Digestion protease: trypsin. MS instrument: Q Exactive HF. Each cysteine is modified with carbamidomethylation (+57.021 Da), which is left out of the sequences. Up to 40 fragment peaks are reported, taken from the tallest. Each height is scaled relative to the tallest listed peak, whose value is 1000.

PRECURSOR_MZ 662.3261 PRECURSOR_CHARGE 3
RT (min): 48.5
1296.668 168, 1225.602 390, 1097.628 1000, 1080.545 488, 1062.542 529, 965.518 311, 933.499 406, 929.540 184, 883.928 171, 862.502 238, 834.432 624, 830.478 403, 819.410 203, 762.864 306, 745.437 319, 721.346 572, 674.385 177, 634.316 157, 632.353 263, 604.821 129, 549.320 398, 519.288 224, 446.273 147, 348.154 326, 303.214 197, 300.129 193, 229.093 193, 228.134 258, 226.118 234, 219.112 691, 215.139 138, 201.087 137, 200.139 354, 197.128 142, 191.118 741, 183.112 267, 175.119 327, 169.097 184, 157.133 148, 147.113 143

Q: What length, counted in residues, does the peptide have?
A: 17 residues.

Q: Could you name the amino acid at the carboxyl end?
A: R, arginine.

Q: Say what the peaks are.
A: 175.119 -> y1 +R, 303.214 -> y2 +K, 519.288 -> y4 +SE, 634.316 -> y5 +D, 721.346 -> y6 +S, 834.432 -> y7 +L, 933.499 -> y8 +V, 1062.542 -> y9 +E, 1225.602 -> y10 +Y, 762.864 -> y13^2 +NNA, 819.410 -> y14^2 +I, 883.928 -> y15^2 +E, 219.112 -> b2 +FA, 348.154 -> b3 +E, 191.118 -> a2, 201.087 -> int(AE), 229.093 -> int(NN), 300.129 -> int(NNA)

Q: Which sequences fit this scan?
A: FAEINNAYEVLSDSEKR - almost certain, 99%
Probably mixed in: QVPAVGVSLGIER, 2+, precursor 662.88. Ions: 228.134 -> b2, 674.385 -> y6, 830.478 -> y8, 929.540 -> y9, 1097.628 -> y11